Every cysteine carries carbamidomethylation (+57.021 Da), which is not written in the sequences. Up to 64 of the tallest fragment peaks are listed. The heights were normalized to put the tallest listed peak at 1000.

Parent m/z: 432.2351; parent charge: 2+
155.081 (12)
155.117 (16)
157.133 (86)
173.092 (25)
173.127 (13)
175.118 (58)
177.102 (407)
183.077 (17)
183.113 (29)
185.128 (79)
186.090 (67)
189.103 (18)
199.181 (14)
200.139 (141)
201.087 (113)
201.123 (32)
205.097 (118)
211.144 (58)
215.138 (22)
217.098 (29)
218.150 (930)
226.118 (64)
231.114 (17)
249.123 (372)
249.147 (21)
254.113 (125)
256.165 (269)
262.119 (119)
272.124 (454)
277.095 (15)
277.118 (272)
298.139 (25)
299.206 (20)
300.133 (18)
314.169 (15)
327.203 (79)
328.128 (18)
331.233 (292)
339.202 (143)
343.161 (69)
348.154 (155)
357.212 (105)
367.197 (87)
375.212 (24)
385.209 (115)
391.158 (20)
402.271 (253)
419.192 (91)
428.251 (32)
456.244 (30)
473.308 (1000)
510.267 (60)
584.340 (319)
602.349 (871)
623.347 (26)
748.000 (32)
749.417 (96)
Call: GGFEAAIAK (99%)
Calculated mass: 862.4549 Da; Matched intensity: 86%; Cleavages seen: 6 of 8; Order not fixed by the main ion series: A8-K9
Peak annotations: 218.15 -> y2 +AK; 331.23 -> y3 +I; 402.27 -> y4 +A; 473.31 -> y5 +A; 602.35 -> y6 +E; 749.42 -> y7 +F; 375.21 -> y7++; 262.12 -> b3 +GGF; 391.16 -> b4 +E; 200.14 -> y2-H2O; 201.12 -> y2-NH3; 584.34 -> y6-H2O; 157.13 -> internal AI-CO; 173.09 -> internal EA-CO; 177.10 -> internal GF-CO; 183.08 -> internal EA-H2O; 185.13 -> internal AI; 201.09 -> internal EA; 205.10 -> internal GF; 249.12 -> internal FE-CO; 254.11 -> internal EAA-H2O; 256.17 -> internal AAI; 272.12 -> internal EAA; 277.12 -> internal FE; 327.20 -> internal AAIA; 348.15 -> internal FEA; 385.21 -> internal EAAI; 419.19 -> internal FEAA

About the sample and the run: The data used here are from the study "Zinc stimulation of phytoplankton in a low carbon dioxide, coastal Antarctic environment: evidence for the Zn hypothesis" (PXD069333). The sample: organism: marine phytoplankton community (marine metagenome); material: seawater particulate biomass on GFF filter; setting: coastal Antarctic surface ocean, shipboard incubation; treatment: unamended control. Cleaved with trypsin. Instrument | Orbitrap Fusion.